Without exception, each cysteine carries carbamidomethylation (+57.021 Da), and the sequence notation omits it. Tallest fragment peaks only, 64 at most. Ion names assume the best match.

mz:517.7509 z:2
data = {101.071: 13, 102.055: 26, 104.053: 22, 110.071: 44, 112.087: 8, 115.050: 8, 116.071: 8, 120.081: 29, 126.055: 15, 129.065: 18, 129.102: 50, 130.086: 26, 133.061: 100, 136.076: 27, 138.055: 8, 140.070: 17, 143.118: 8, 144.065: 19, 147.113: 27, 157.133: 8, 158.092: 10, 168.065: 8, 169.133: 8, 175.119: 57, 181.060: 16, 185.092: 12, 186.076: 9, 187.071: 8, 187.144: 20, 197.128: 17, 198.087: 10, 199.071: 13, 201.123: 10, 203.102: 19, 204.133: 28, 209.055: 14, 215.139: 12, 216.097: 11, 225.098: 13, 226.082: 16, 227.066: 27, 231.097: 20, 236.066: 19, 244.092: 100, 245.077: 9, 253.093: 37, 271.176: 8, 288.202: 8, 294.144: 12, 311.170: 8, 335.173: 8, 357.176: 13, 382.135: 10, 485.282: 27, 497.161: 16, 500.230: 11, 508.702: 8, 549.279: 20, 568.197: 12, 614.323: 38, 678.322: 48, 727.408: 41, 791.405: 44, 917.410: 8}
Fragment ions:
175.119,y1 +R
288.202,y2 +I
549.279,y4 +NM(ox)
678.322,y5 +E
791.405,y6 +I
244.092,b2 +DQ
357.176,b3 +I
158.092,y1-NH3
271.176,y2-NH3
485.282,y4-CH4SO
614.323,y5-CH4SO
727.408,y6-CH4SO
226.082,b2-H2O
227.066,b2-NH3
216.097,a2
101.071,imm(Q)
102.055,imm(E)
104.053,imm(M)
112.087,imm(R-NH3)
Peptide candidates: {"DQIENM(ox)IR": 0.99}
PTMs: oxidation on M6 | Elemental formula: C41H71N13O16S | Monoisotopic mass: 1033.4862 Da | Mass error: +1.0 ppm | Intensity explained: 40% | Backbone bonds with an ion: 5 of 7 | Residues whose order the peaks leave open: D1-Q2, N5-M6

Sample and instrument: Biological source: Brugia malayi. Sample conditions: material: whole worms; time: adult male; treatment: PNGase F deglycosylation in 18O water; extract: total tryptic peptides (no enrichment). Digestion protease: trypsin. MS used: Q Exactive.